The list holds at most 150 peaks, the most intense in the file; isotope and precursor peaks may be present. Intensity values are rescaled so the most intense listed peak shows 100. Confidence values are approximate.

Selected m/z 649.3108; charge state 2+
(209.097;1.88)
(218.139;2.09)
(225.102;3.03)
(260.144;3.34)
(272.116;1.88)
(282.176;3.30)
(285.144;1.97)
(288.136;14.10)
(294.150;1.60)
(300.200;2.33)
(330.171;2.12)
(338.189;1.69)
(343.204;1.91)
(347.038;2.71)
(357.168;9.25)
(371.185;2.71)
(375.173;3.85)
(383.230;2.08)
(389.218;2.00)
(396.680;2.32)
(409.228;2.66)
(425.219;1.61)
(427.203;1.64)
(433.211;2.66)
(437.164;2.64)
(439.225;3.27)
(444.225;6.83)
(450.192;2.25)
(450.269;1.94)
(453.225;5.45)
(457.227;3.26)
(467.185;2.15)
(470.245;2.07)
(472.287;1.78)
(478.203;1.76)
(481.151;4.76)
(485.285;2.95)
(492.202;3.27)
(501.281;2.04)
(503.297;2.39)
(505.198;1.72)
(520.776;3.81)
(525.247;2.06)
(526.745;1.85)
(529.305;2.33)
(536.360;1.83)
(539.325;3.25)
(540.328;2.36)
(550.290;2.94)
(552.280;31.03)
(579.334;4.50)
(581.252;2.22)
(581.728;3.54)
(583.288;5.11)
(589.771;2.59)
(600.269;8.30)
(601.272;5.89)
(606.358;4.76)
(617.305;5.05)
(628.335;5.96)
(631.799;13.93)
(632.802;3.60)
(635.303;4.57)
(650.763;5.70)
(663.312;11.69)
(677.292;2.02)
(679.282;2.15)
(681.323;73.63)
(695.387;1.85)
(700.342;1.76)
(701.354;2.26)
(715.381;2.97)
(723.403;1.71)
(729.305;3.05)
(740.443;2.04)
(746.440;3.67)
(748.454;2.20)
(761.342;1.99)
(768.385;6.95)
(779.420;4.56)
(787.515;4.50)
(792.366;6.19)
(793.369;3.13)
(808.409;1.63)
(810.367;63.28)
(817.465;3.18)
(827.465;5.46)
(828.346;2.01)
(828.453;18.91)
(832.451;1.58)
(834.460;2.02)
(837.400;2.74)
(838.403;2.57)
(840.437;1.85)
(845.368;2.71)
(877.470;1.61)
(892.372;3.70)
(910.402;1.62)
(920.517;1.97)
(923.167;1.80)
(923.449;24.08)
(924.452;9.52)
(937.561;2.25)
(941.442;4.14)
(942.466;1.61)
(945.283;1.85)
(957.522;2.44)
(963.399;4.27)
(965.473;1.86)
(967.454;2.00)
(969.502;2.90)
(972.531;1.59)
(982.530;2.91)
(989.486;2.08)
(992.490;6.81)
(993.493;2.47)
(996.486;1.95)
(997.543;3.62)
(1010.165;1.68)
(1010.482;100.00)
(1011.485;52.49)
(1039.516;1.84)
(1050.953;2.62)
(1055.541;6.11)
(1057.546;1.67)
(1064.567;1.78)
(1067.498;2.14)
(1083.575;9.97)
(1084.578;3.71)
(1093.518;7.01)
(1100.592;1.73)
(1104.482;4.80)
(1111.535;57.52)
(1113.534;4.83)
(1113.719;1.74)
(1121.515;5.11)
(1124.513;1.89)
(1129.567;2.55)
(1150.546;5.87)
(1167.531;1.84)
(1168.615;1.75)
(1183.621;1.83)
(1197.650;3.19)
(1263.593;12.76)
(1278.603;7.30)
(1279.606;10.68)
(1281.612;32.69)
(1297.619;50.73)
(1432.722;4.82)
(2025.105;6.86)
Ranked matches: {"WTSLEQ[Deamidated]YVDR": "99%"}
Elemental formula: C58H84N14O20; Monoisotopic mass: 1296.5986 Da; Error: +6.5 ppm; Intensity explained: 54%; Neutral mass: 1296.607 Da; Order taken from the database: V8-R10
Annotated peaks: 1010.48 -> y8, 681.32 -> y5, 810.37 -> y6, 1111.54 -> y9, 1011.49 -> y8 M+1, 1297.62 -> prec, 552.28 -> y4, 923.45 -> y7, 288.14 -> b2, 663.31 -> y5-H2O, 924.45 -> y7 M+1, 1093.52 -> y9-H2O, 792.37 -> y6-H2O, 453.23 -> y7-H2O++, 617.31 -> b5, 375.17 -> b3, 892.37 -> b7-NH3, 260.14 -> a2, 793.37 -> y6-H2O M+1, 729.31 -> b6-NH3, 396.68 -> y6-H2O++, 470.25 -> b4-H2O, 389.22 -> y3

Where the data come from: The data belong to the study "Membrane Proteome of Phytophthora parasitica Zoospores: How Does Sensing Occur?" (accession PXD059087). Sample organism: Phytophthora nicotianae. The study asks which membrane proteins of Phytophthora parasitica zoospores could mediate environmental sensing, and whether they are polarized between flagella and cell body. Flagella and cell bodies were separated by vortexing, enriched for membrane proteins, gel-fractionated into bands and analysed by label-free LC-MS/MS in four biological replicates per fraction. Recorded for this sample: material: zoospore flagella membrane fraction; time: zoospore stage; medium: V8 liquid medium, then 2% water agar for 7 days, zoospores released in water; extract: membrane-enriched (Mem-PER), SDS-PAGE gel band in-gel tryptic digest. The digestion used trypsin. Data acquired on timsTOF Pro.